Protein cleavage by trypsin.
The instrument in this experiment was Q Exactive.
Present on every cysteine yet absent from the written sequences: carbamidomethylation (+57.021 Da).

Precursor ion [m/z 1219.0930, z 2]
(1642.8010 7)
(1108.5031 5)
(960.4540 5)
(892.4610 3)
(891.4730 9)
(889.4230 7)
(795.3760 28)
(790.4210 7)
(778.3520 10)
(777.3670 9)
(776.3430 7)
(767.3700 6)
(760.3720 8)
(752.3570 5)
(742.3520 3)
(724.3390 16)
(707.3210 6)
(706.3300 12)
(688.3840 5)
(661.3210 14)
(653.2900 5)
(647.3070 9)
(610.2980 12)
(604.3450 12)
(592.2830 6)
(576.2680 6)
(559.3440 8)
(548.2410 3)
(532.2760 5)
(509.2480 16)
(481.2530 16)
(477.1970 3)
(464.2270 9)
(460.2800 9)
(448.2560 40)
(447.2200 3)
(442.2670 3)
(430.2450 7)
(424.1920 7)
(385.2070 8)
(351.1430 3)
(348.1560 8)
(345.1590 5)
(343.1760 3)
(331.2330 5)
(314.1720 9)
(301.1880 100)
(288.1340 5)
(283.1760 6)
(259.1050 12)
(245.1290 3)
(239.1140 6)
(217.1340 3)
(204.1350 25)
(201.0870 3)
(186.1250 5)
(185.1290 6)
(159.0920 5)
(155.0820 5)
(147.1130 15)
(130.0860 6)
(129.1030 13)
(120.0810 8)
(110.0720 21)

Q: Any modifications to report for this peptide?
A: None.

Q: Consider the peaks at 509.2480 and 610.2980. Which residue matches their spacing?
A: The match is threonine (T): gap 101.0500, residue mass 101.0477.

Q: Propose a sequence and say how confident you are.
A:
* SGNLHTNAPSEGPNAVTWGVFPGK - near certain

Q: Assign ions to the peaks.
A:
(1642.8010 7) [none]
(1108.5031 5) [b11+]
(960.4540 5) [none]
(892.4610 3) [none]
(891.4730 9) [y8+]
(889.4230 7) [none]
(795.3760 28) [b8+]
(790.4210 7) [y7+]
(778.3520 10) [b8-NH3+]
(777.3670 9) [b8-H2O+]
(776.3430 7) [none]
(767.3700 6) [none]
(760.3720 8) [none]
(752.3570 5) [none]
(742.3520 3) [none]
(724.3390 16) [b7+]
(707.3210 6) [none]
(706.3300 12) [b7-H2O+]
(688.3840 5) [none]
(661.3210 14) [none]
(653.2900 5) [none]
(647.3070 9) [none]
(610.2980 12) [b6+]
(604.3450 12) [y6+]
(592.2830 6) [b6-H2O+]
(576.2680 6) [none]
(559.3440 8) [none]
(548.2410 3) [none]
(532.2760 5) [none]
(509.2480 16) [b5+]
(481.2530 16) [a5+]
(477.1970 3) [none]
(464.2270 9) [none]
(460.2800 9) [none]
(448.2560 40) [y4+]
(447.2200 3) [none]
(442.2670 3) [none]
(430.2450 7) [y4-H2O+]
(424.1920 7) [HTNA internal]
(385.2070 8) [none]
(351.1430 3) [none]
(348.1560 8) [none]
(345.1590 5) [TWG internal]
(343.1760 3) [WGV internal]
(331.2330 5) [none]
(314.1720 9) [none]
(301.1880 100) [y3+]
(288.1340 5) [TW internal]
(283.1760 6) [y3-H2O+]
(259.1050 12) [b3+]
(245.1290 3) [FP internal]
(239.1140 6) [HT internal]
(217.1340 3) [FP-CO internal]
(204.1350 25) [y2+]
(201.0870 3) [none]
(186.1250 5) [y2-H2O+]
(185.1290 6) [none]
(159.0920 5) [imm. W]
(155.0820 5) [GP internal]
(147.1130 15) [y1+]
(130.0860 6) [y1-NH3+]
(129.1030 13) [y1-H2O+]
(120.0810 8) [imm. F]
(110.0720 21) [imm. H]

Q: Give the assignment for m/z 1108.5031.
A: m/z 1108.5031: b11+, the first 11 residues (SGNLHTNAPSE), charge 1+.

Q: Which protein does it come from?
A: Methylenetetrahydrofolate reductase 1 (NCU07690, Q7S830), residues 490 to 513.

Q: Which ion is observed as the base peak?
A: The ion y3+ accounts for m/z 301.1880: the last 3 residues (PGK), charge 1+.